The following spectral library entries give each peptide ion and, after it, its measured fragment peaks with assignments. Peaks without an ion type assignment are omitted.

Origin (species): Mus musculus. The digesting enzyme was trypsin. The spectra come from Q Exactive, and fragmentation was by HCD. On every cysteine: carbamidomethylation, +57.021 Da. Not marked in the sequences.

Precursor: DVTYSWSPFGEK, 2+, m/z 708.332
120.082: 21% imm(F)
129.103: 7% y1-H2O+
130.087: 4% y1-NH3+
136.076: 26% imm(Y)
147.113: 15% y1+
159.092: 8% imm(W)
187.108: 100% a2+
215.103: 55% b2+
237.124: 50% internal TY-CO
265.117: 8% internal TY
298.141: 36% b3-H2O+
316.152: 24% b3+
333.176: 17% y3+
334.140: 5% internal FGE
431.194: 8% internal PFGE
577.301: 68% y5+
592.276: 6% y10-H2O++
664.332: 46% y6+
850.413: 35% y7+
919.421: 5% y8-H2O+
937.440: 75% y8+
1100.512: 30% y9+
1201.543: 25% y10+
Probability: 0.99

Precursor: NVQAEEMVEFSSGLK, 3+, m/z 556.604
120.081: 36% imm(F)
129.102: 6% y1-H2O+
130.086: 5% y1-NH3+
147.113: 12% y1+
186.124: 29% a2+
200.103: 5% internal QA
201.124: 9% internal VE-CO
214.119: 11% b2+
228.134: 3% internal VQ
229.118: 8% internal VE
260.197: 7% y2+
317.219: 11% y3+
329.145: 6% internal QAE
342.178: 14% b3+
345.178: 3% internal SSGL
404.250: 19% y4+
413.215: 11% b4+
491.282: 39% y5+
525.231: 3% b5-NH3+
542.257: 15% b5+
638.351: 70% y6+
653.287: 3% b6-H2O+
654.274: 14% b6-NH3+
671.300: 32% b6+
718.841: 7% y13-H2O++
749.380: 16% y7-H2O+
767.394: 100% y7+
784.336: 6% b7-H2O+
785.308: 12% b7-NH3+
802.338: 15% b7+
866.461: 36% y8+
997.503: 10% y9+
Probability: 0.99